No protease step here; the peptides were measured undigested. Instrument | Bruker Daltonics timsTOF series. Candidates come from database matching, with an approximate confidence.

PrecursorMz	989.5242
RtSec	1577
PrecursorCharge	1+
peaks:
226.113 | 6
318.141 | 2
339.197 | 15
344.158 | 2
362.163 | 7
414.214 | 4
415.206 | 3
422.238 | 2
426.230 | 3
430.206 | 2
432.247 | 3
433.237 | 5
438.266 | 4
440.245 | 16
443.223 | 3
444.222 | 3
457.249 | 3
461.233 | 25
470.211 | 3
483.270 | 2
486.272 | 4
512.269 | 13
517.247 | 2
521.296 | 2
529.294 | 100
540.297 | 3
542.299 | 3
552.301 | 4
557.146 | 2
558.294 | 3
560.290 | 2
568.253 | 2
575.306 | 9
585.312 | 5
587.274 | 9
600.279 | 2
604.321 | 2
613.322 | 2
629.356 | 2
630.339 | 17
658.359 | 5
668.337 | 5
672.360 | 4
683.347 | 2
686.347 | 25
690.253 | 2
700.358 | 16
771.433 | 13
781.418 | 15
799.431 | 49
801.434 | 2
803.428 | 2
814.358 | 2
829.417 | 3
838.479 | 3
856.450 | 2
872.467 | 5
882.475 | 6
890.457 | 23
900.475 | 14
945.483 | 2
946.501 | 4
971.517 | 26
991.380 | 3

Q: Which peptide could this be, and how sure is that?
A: VPYTPQITA
Conf.: 99%

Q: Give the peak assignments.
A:
226.11  int(PQ)
339.20  int(PQI)
344.16  int(PYT-18)
362.16  int(PYT)
432.25  y_4
433.24  a_4
440.25  int(TPQI)
443.22  b_4-18
461.23  b_4
512.27  y_5-17
529.29  y_5
558.29  b_5
587.27  int(PYTPQ)
613.32  y_6-17
630.34  y_6
658.36  a_6
668.34  b_6-18
686.35  b_6
700.36  int(PYTPQI)
771.43  a_7
781.42  b_7-18
799.43  b_7
882.48  b_8-18
890.46  y_8
900.48  b_8
971.52  prec-18

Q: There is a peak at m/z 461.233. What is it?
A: Assignment for m/z 461.233: b_4, i.e. the first 4 residues (VPYT), charge 1+.

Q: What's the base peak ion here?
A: m/z 529.294 = y_5; the last 5 residues (PQITA), charge 1+.

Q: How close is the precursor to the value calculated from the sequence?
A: Compared with the calculated m/z (989.5302), the error amounts to -6.1 ppm.